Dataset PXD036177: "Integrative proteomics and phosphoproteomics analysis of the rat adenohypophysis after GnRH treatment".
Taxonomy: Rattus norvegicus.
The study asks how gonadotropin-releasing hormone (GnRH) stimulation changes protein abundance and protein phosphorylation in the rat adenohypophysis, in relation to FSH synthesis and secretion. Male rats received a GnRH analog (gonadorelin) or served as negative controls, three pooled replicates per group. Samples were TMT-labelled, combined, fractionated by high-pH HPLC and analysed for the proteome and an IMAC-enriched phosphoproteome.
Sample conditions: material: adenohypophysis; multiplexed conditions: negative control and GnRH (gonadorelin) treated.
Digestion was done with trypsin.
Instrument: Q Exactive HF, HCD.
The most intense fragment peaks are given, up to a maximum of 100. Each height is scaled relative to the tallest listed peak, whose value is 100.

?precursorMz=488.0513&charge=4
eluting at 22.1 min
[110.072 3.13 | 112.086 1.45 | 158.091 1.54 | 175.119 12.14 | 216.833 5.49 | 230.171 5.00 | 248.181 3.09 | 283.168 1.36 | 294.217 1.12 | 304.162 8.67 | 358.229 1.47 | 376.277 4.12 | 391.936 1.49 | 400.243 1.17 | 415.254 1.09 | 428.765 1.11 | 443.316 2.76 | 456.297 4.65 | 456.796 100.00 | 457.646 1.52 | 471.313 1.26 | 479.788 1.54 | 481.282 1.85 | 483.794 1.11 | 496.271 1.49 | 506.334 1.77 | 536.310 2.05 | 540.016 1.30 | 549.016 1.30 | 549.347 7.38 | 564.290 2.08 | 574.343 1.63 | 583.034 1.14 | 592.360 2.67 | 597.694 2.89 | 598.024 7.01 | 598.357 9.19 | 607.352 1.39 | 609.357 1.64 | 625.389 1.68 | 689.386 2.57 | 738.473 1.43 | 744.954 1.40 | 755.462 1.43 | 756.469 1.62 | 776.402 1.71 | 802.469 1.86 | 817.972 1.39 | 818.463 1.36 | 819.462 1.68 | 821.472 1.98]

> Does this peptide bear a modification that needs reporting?
Yes. Modification entry: a TMT 6/10/11-plex tag on the N-terminus, a TMT 6/10/11-plex tag on K1 and a TMT 6/10/11-plex tag on K4.

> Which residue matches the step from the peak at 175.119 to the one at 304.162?
Taking the difference yields 129.043, in agreement with glutamate (E), residue mass 129.043.

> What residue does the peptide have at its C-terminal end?
That is arginine (R).

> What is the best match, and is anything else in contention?
[+229.1629]-K[+229.1629]TQK[+229.1629]PVFEER [firm]

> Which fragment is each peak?
112.086: imm. R-17
158.091: y1-17
175.119: y1
230.171: intact tag
294.217: b1^2
304.162: y2
391.936: b4^3
483.794: parent-17^4
506.334: b7^3
549.347: b8^3
592.360: b9^3
776.402: y6

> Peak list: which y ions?
y1, y2 and y6.

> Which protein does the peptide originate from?
Synaptotagmin-17 (Syt17, Q62807), residues 250 to 259.

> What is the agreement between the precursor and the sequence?
The calculated value is m/z 488.0501, and the resulting error is +2.4 ppm.